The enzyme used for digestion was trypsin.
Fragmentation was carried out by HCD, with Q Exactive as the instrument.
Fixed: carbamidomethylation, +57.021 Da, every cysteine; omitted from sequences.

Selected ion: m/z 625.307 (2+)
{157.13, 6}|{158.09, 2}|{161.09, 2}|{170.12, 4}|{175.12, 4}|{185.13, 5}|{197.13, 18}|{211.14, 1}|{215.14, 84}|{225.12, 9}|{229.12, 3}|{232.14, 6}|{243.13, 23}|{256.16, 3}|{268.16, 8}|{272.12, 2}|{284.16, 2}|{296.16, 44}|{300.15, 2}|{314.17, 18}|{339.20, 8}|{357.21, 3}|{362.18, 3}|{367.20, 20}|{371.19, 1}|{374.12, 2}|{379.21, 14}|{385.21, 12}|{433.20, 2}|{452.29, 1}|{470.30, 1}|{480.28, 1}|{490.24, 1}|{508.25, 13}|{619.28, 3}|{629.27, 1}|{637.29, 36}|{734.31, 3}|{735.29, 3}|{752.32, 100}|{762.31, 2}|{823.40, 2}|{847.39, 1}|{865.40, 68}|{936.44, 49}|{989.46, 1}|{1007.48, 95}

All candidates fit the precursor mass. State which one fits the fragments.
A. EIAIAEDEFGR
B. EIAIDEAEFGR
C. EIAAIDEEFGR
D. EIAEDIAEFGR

(C)

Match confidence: secure, 99%
Ion assignments:
mz,ion
157.13,IA-CO internal
158.09,y1-NH3
175.12,y1
185.13,IA internal
215.14,a2
225.12,b2-H2O
229.12,ID internal
232.14,y2
243.13,b2
256.16,IAA internal
296.16,b3-H2O
300.15,AID internal
314.17,b3
357.21,a4
362.18,y3-NH3
367.20,b4-H2O
371.19,AAID internal
374.12,DEE internal
379.21,y3
385.21,b4
433.20,y7^2
480.28,b5-H2O
490.24,y4-H2O
508.25,y4
619.28,y5-H2O
637.29,y5
734.31,y6-H2O
735.29,y6-NH3
752.32,y6
847.39,y7-H2O
865.40,y7
936.44,y8
989.46,y9-H2O
1007.48,y9